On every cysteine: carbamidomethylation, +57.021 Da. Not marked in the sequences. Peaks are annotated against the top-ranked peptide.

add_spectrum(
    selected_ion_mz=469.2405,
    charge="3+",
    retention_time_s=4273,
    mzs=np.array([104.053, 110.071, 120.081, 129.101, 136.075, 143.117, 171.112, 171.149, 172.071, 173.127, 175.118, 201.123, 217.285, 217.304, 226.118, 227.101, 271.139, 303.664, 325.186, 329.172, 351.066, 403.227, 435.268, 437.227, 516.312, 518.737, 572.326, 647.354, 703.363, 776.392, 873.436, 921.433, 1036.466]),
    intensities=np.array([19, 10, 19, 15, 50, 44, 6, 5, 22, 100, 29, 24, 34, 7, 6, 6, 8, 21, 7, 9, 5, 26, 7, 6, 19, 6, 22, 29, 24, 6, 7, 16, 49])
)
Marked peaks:
y1	175.118
y3	403.227
y4	516.312
y5	647.354
y6	776.392
y7	873.436
y7^2	437.227
b2	172.071
b3	271.139
imm(M)	104.053
imm(Y)	136.075
Interpretation: GNVVYPEMLVER (probable)
Modified residues: none; Molecular formula: C62H100N16O19S; Calculated monoisotopic mass: 1404.7071 Da; Explained intensity: 33%; Bonds covered: 8 of 11; Organism: Streptococcus mutans; Measured neutral mass: 1404.700 Da; Order taken from the database: G1-N2, V4-Y5, V10-E11

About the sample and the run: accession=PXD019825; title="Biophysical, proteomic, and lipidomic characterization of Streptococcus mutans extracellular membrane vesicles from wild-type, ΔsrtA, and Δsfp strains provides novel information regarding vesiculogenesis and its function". The biological source of the sample is Streptococcus mutans serotype C. Experimental condition: material: cytoplasmic membrane; medium: Terleckyj defined medium; genotype: wild type. Protease for the digest: trypsin. Data were collected on Q Exactive HF.